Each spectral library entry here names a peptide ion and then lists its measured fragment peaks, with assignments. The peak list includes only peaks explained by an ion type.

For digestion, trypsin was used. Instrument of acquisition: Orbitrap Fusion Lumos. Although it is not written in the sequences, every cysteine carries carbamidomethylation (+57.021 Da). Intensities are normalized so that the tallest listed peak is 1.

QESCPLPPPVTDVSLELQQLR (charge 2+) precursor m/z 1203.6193
```
mass_to_charge=101.070 | i=0.019 | ion=a_1
mass_to_charge=133.043 | i=0.045 | ion=imm. C(cam)
mass_to_charge=175.118 | i=0.026 | ion=y_1
mass_to_charge=183.149 | i=0.074 | ion=internal-PL-CO
mass_to_charge=195.112 | i=0.019 | ion=internal-PP
mass_to_charge=197.128 | i=0.019 | ion=internal-PV
mass_to_charge=211.144 | i=0.038 | ion=internal-PL
mass_to_charge=241.081 | i=0.034 | ion=b_2-NH3
mass_to_charge=248.068 | i=0.036 | ion=internal-SC
mass_to_charge=258.109 | i=0.062 | ion=b_2
mass_to_charge=294.180 | i=0.021 | ion=internal-PPV
mass_to_charge=327.130 | i=0.057 | ion=b_3-H2O
mass_to_charge=345.143 | i=0.050 | ion=b_3
mass_to_charge=371.173 | i=0.048 | ion=internal-CPL
mass_to_charge=391.233 | i=0.030 | ion=internal-PPPV
mass_to_charge=416.259 | i=0.017 | ion=y_3
mass_to_charge=487.157 | i=0.079 | ion=b_4-H2O
mass_to_charge=488.145 | i=0.054 | ion=b_4-NH3
mass_to_charge=505.173 | i=0.039 | ion=b_4
mass_to_charge=510.256 | i=0.018 | ion=internal-PPVTD
mass_to_charge=544.317 | i=0.023 | ion=y_4
mass_to_charge=584.213 | i=0.031 | ion=b_5-H2O
mass_to_charge=602.225 | i=0.027 | ion=b_5
mass_to_charge=607.309 | i=0.032 | ion=internal-PPPVTD
mass_to_charge=657.404 | i=0.076 | ion=y_5
mass_to_charge=697.297 | i=0.049 | ion=b_6-H2O
mass_to_charge=715.306 | i=0.024 | ion=b_6
mass_to_charge=786.446 | i=0.025 | ion=y_6
mass_to_charge=797.943 | i=0.280 | ion=y_14 2+
mass_to_charge=899.528 | i=0.032 | ion=y_7
mass_to_charge=986.562 | i=0.082 | ion=y_8
mass_to_charge=1085.626 | i=0.187 | ion=y_9
mass_to_charge=1194.616 | i=0.018 | ion=p-H2O 2+
mass_to_charge=1200.663 | i=0.041 | ion=y_10
mass_to_charge=1301.700 | i=0.104 | ion=y_11
mass_to_charge=1497.825 | i=0.267 | ion=y_13
mass_to_charge=1594.870 | i=0.245 | ion=y_14
mass_to_charge=1674.906 | i=0.032 | ion=y_15-NH3
mass_to_charge=1691.927 | i=1.000 | ion=y_15
mass_to_charge=1902.073 | i=0.057 | ion=y_17
```
How sure: firm, 99%